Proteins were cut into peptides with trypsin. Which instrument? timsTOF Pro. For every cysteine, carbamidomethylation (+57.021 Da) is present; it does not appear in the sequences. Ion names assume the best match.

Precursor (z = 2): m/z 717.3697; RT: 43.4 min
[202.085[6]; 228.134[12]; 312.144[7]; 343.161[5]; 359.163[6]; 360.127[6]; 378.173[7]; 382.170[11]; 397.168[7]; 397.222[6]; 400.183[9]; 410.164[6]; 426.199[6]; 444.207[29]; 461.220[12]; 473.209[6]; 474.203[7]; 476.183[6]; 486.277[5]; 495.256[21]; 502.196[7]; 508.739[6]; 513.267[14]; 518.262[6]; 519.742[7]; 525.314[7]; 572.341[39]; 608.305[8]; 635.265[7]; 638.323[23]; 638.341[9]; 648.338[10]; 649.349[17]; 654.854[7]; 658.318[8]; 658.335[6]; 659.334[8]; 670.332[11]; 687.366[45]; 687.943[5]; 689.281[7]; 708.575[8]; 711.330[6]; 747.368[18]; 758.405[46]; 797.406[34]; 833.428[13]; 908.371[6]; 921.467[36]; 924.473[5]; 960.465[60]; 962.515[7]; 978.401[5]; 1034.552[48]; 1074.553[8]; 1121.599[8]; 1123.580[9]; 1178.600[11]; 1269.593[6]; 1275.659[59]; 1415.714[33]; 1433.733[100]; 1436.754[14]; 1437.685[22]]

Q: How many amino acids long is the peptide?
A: 14 amino acid residues.

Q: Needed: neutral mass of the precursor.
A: The calculation (m/z − 1.00728) × 2 returns 1432.725 Da.

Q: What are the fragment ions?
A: p+ (1433.73); y12+ (1275.66); y9+ (1034.55); y7+ (758.41); y6+ (687.37); y5+ (572.34); y8+ (921.47); b6-H2O+ (495.26); b8+ (747.37); b6+ (513.27); a3+ (228.13); y11+ (1178.60); b5-H2O+ (382.17); b5+ (400.18); b7-H2O+ (658.32); int. PGSIY (518.26); y13-NH3++ (658.34)

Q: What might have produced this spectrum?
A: TGPGSIYAN(+0.98)PNTLK
Conf.: 0.98

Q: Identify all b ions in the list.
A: b5, b6 and b8.

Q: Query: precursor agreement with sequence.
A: theoretical_mz=717.3672; error=+3.5 ppm.